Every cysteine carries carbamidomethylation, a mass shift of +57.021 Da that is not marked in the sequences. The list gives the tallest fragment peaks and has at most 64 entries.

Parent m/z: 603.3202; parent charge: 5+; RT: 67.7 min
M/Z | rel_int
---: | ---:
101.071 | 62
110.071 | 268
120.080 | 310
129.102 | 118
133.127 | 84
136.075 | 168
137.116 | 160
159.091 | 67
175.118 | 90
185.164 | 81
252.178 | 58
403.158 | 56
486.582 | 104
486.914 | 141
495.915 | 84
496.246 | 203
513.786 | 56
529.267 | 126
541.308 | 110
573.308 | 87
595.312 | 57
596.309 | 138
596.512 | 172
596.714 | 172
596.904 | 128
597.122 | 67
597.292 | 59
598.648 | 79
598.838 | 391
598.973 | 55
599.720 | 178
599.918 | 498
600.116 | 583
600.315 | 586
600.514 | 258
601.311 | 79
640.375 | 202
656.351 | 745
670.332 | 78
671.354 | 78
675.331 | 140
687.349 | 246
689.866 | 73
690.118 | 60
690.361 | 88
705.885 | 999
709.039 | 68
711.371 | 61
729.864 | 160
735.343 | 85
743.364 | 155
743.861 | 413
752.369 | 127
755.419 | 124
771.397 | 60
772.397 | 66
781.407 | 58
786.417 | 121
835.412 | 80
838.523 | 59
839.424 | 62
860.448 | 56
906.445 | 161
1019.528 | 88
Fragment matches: y13^2+ (705.885), y12^2+ (656.351), precursor-17^5+ 13C2 (600.315), precursor-17^5+ 13C (600.116), precursor-17^5+ (599.918), b12-17^2+ (743.861), y11^2+ (598.838), imm. F (120.080), imm. H (110.071), precursor-17^5+ 13C3 (600.514), precursor-18^5+ (599.720), b6-17 (743.364), b11-17^2+ (675.331), b12^2+ (752.369), y14^2+ (755.419), y1 (175.118), y19^3+ (709.039), a1 (101.071), y7 (771.397), b5-18 (595.312), y9^2+ (513.786)
Best match: QQLKDFQNHLNHVVDGLVRPEEVAAR (90%)
Formula: C131H210N42O40; Precursor mass error: -1.4 ppm; Matched intensity: 58%; Observed mass: 3011.565 Da; Residues whose order the peaks leave open: Q1-Q7, N8-H12, G16-L17, V18-R19, P20-A25

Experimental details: The sample under study is from Homo sapiens. Recorded for this sample: extract: whole proteome; method: triplex SILAC (light/medium/heavy), basic reversed-phase fractionation, Q Exactive; silac mix: light lenalidomide 1 uM, medium lenalidomide 10 uM, heavy DMSO; fraction: 21. Proteins were cut into peptides with trypsin. Peptide fragmentation: HCD.